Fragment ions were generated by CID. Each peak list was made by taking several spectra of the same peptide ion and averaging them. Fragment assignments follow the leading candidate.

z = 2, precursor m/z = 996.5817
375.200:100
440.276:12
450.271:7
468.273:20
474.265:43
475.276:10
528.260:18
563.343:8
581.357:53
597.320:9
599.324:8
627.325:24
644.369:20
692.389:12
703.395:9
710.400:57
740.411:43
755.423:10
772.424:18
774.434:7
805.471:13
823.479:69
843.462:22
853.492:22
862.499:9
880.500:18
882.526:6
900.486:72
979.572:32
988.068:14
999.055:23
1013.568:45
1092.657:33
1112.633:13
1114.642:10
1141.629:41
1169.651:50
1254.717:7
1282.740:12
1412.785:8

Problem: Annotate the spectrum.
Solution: y3 375.200, a5 440.276, b5-H2O 450.271, b5 468.273, y4 474.265, y4 M+1 475.276, b6-H2O 563.343, b6 581.357, y6 644.369, b7-H2O 692.389, b7 710.400, y7 772.424, b8-H2O 805.471, b8 823.479, y8 843.462, b9-H2O 862.499, b9 880.500, y9 900.486, b10 979.572, precursor-NH3^2+ 988.068, y10 1013.568, b11 1092.657, y11 1112.633, y12 1169.651, y13 1282.740

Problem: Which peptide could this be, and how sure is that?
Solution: PSIGLLELGVLGAQGIVPMK
Confidence in the match: 99%
Lower-ranked matches: nothing close

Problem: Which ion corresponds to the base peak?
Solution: The peak at m/z 375.200 belongs to y3, i.e. the last 3 residues (PMK), charge 1+.

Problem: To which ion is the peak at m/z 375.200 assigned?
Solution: You are looking at y3 at m/z 375.200, which corresponds to the last 3 residues (PMK), charge 1+.

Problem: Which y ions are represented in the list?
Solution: y3, y4, y6, y7, y8, y9, y10, y11, y12 and y13.